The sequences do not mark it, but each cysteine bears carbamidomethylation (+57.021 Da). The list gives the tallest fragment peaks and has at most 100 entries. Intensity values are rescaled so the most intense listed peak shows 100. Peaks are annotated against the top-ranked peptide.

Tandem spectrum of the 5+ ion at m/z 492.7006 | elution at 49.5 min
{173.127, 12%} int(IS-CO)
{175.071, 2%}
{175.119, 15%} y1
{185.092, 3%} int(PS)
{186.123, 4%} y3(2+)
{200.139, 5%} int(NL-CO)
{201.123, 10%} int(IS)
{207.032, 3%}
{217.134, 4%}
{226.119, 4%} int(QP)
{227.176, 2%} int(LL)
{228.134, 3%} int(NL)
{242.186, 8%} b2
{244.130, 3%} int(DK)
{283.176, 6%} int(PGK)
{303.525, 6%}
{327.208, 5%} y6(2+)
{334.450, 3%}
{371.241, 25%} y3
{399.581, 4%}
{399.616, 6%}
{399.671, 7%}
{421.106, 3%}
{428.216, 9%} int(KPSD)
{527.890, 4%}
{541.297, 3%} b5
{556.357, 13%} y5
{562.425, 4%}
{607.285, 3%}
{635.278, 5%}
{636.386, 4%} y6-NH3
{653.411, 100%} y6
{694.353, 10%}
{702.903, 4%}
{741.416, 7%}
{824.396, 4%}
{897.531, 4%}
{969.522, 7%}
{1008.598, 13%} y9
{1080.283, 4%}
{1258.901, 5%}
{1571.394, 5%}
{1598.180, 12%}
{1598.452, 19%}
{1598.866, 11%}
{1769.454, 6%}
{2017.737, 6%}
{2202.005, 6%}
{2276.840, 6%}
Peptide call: IKPSDKISLLDLKNLQPGKPVR
Estimated confidence: high, 90%
Molecular formula: C111H195N31O31
Monoisotopic mass: 2458.4635 Da
Matched intensity: 59%
Cleavages seen: 7 of 21
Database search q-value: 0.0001
Protein match: Aconitate hydratase, mitochondrial (A0A3Q0KGR3)
Position in protein: 712-733

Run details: The sample derives from Schistosoma mansoni. Adult worms perfused from mice at 45 days, fixed in RNAlater, microdissected; sonicated, RapiGest denaturation, reduction/alkylation, trypsin digestion; nano-LC-MS/MS DDA on Q Exactive HF, Orbitrap Fusion (CID/HCD) or Q Exactive (geLC). Sample details: material: esophageal fragment; time: adult, 45 days after mouse infection. Cleavage enzyme: trypsin.